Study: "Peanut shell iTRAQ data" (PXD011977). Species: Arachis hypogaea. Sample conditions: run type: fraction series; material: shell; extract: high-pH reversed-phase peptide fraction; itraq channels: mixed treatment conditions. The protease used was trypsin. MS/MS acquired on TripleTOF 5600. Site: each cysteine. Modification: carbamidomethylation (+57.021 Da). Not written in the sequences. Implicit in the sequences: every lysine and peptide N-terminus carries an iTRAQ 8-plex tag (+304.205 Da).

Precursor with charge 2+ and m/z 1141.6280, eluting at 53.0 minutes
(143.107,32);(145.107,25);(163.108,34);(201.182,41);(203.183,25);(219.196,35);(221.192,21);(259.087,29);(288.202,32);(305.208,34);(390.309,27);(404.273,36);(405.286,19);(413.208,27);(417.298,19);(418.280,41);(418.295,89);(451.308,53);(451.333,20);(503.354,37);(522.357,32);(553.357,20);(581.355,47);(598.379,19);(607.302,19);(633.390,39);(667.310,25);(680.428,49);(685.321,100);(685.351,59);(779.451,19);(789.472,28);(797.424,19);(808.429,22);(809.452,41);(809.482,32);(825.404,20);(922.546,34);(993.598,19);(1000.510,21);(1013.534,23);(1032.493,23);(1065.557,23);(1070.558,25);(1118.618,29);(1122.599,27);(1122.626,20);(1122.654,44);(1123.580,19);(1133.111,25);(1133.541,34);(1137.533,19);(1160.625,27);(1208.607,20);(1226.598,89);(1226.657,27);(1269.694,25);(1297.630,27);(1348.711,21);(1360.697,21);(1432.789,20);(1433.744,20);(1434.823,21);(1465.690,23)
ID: LYVEIAEFYAEQAK, probability 99%
Modifications: only the fixed ones
Monoisotopic mass: 2281.2456 Da
Bond coverage: 11 of 13
Protein match: Glabrous enhancer-binding protein-like DBD domain-containing protein (Ahy_A07g032261, A0A445C6H3)
Location: 331-344
Residues whose order the peaks leave open: E11-Q12, A13-K14
Explained peaks: 390.309 -> a1, 418.295 -> b1, 522.357 -> y2, 553.357 -> a2, 581.355 -> b2, 633.390 -> y3-NH3, 680.428 -> b3, 779.451 -> y4, 809.482 -> b4, 922.546 -> b5, 993.598 -> b6, 1122.626 -> b7, 1133.111 -> prec-NH3^2, 1160.625 -> y7, 1269.694 -> b8, 1360.697 -> y9, 1432.789 -> b9